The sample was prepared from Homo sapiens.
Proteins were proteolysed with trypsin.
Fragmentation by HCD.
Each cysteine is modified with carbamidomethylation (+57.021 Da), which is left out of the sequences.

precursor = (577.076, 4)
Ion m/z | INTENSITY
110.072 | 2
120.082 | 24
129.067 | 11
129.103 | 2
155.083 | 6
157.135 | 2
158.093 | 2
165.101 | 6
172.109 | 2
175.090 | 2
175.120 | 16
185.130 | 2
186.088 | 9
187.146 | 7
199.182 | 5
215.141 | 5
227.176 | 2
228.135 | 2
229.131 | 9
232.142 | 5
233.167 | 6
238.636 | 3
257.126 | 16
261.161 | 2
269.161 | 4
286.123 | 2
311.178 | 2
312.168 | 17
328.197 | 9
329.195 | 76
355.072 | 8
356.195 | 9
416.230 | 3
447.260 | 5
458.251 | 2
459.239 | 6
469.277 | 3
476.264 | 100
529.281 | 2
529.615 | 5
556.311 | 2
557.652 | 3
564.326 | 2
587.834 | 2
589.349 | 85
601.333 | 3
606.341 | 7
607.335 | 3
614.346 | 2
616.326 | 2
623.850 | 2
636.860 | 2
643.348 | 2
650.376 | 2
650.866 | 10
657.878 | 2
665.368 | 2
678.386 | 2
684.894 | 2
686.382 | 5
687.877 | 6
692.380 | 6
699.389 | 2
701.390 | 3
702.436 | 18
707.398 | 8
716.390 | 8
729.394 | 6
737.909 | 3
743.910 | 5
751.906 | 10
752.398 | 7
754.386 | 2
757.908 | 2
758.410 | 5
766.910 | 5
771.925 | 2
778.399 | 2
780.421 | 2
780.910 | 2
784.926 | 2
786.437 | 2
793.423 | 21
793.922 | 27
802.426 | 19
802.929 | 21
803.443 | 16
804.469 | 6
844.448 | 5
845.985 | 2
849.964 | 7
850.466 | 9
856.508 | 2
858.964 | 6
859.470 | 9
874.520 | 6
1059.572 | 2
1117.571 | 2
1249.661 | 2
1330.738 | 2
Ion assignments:
| m/z | ion |
|---|---|
| 175.120 | y1 |
| 232.142 | y2 |
| 329.195 | y3 |
| 165.101 | y3²⁺ |
| 476.264 | y4 |
| 238.636 | y4²⁺ |
| 589.349 | y5 |
| 702.436 | y6 |
| 874.520 | y8 |
| 623.850 | y12²⁺ |
| 850.466 | y16²⁺ |
| 707.398 | y20³⁺ |
| 129.067 | b2 |
| 186.088 | b3 |
| 257.126 | b4 |
| 356.195 | b5 |
| 469.277 | b6 |
| 606.341 | b7 |
| 844.448 | b9 |
| 1059.572 | b11 |
| 601.333 | b13²⁺ |
| 650.866 | b14²⁺ |
| 716.390 | b15²⁺ |
| 751.906 | b16²⁺ |
| 802.426 | b17²⁺ |
| 858.964 | b18²⁺ |
| 312.168 | y3-NH3 |
| 458.251 | y4-H2O |
| 459.239 | y4-NH3 |
| 856.508 | y8-H2O |
| 793.423 | b17-H2O²⁺ |
| 793.922 | b17-NH3²⁺ |
| 849.964 | b18-H2O²⁺ |
| 158.093 | a3 |
| 229.131 | a4 |
| 328.197 | a5 |
| 155.083 | int PG |
| 187.146 | int TL-CO |
| 199.182 | int LL-CO |
| 215.141 | int TL |
| 227.176 | int LL |
| 228.135 | int GAV |
| 233.167 | int LF-CO |
| 261.161 | int LF |
| 110.072 | imm. H |
| 120.082 | imm. F |
| 802.929 | b17²⁺ 13C |
| 859.470 | b18²⁺ 13C |
Assignment: GAGAVIHTHSKAAVMATLLFPGR, 0.99
Elemental formula: C103H169N31O27S; Theoretical neutral mass: 2304.2525 Da; Explained intensity: 79%; Cleavages seen: 18 of 22; Measured neutral mass: 2304.275 Da